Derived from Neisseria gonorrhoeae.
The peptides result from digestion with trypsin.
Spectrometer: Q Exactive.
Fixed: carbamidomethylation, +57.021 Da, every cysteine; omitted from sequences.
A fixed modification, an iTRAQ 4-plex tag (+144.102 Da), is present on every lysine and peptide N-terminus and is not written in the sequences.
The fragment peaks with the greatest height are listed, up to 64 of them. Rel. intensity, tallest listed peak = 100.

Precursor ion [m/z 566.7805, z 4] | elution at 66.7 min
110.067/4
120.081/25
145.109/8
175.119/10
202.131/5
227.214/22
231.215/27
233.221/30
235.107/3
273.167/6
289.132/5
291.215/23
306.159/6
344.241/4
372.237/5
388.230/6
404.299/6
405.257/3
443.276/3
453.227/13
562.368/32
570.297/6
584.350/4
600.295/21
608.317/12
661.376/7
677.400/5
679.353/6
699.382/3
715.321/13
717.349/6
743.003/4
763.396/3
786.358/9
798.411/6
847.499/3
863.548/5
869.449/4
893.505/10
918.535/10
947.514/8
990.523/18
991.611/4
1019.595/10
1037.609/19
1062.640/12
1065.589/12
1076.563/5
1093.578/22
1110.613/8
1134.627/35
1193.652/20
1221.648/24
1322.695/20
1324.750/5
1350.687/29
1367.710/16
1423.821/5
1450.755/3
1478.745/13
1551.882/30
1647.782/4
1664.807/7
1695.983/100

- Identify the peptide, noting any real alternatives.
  {"EKDRFEQEQADFFMR": "firm"}

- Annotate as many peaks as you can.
  175.12 -> y1; 306.16 -> y2; 453.23 -> y3; 600.30 -> y4; 715.32 -> y5; 786.36 -> y6; 661.38 -> b3; 1093.58 -> b6; 1221.65 -> b7; 1350.69 -> b8; 1478.75 -> b9; 1664.81 -> b11; 289.13 -> y2-NH3; 947.51 -> b5-NH3; 1076.56 -> b6-NH3; 1647.78 -> b11-NH3; 1065.59 -> a6; 1193.65 -> a7; 1322.70 -> a8; 1450.76 -> a9; 120.08 -> immonium F; 145.11 -> intact tag

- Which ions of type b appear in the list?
  b3, b6, b7, b8, b9 and b11.

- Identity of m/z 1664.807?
  Identity of m/z 1664.807: b11 - the first 11 residues (EKDRFEQEQAD), charge 1+.

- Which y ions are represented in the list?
  y1, y2, y3, y4, y5 and y6.

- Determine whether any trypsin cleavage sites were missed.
  Missed cleavage count: 2; located after K2 and R4.